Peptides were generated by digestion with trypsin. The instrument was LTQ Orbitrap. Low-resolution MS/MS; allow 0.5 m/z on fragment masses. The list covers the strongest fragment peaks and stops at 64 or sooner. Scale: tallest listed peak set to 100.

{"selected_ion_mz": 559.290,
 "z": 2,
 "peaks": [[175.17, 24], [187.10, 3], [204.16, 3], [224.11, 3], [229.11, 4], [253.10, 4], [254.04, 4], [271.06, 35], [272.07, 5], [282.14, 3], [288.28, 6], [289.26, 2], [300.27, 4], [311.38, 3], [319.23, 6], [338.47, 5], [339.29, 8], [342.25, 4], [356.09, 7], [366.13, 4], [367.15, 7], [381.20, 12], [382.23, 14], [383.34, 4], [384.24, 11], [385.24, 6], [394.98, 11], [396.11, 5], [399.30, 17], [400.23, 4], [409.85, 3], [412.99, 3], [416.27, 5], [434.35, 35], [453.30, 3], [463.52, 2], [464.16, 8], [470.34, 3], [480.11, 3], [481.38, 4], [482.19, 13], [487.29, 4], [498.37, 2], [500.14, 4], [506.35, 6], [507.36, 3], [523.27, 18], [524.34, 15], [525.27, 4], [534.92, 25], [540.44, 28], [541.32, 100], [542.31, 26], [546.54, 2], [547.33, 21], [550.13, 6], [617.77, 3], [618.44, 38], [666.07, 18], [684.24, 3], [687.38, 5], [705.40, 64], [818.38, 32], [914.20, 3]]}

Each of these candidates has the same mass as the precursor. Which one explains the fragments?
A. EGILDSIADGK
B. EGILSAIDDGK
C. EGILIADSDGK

The answer is B, EGILSAIDDGK.

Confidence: secure, 99%
Fragment matches:
| m/z | ion |
|---|---|
| 204.16 | y_2 |
| 319.23 | y_3 |
| 434.35 | y_4 |
| 547.33 | y_5 |
| 618.44 | y_6 |
| 705.40 | y_7 |
| 818.38 | y_8 |
| 300.27 | b_3 |
| 416.27 | y_4-18 |
| 687.38 | y_7-18 |
| 282.14 | b_3-18 |
| 482.19 | b_5-18 |